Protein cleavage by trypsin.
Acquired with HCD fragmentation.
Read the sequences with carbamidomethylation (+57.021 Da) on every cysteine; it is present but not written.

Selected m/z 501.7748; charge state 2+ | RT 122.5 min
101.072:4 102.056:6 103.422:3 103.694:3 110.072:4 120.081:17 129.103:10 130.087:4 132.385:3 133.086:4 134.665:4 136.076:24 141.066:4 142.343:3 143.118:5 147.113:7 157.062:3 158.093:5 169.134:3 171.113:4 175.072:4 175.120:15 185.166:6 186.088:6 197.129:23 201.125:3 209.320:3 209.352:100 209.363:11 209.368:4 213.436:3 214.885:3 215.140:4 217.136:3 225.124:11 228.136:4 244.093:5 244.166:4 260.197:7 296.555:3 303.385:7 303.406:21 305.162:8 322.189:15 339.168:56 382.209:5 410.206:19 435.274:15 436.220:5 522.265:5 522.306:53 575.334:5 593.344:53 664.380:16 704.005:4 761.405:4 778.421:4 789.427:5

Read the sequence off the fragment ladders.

The uncharged mass of the precursor at m/z 501.7748 (2+) is 1001.535 Da.

y series (read from the C-terminus; start 19.018, water plus a proton):
y1 175.120: +156.102 = R
y2 322.189: +147.069 = F
y3 435.274: +113.085 = L/I
y4 522.306: +87.032 = S
y5 593.344: +71.038 = A
y6 664.380: +71.036 = A
y7 778.421: +114.041 = N
What is left from the last y ion to MH+: 224.12 = a gap that this step does not resolve

Series: b; read from: N-terminus; start: a proton (1.007):
b ion 225.124: +224.117 = a gap that this step does not resolve
b ion 339.168: +114.044 = N
b ion 410.206: +71.038 = A

So far the sequence reads <224.117>NAASLFR, with masses in place of the unread parts. Any L could be I.

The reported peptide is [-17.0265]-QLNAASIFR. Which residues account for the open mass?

224.117 Da is [-17.0265]-QL, whose residues add up to 224.116.
Whole peptide: calculated 1001.529 Da, measured 1001.535.

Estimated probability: 99%
Identified fragments: 101.072 [Imm-Q], 120.081 [Imm-F], 158.093 [y1-NH3], 175.120 [y1], 186.088 [int. NA], 197.129 [a2], 201.125 [int. SI], 225.124 [b2], 228.136 [int. LN], 305.162 [y2-NH3], 322.189 [y2], 339.168 [b3], 382.209 [a4], 410.206 [b4], 435.274 [y3], 522.306 [y4], 575.334 [y5-H2O], 593.344 [y5], 664.380 [y6], 761.405 [y7-NH3], 778.421 [y7]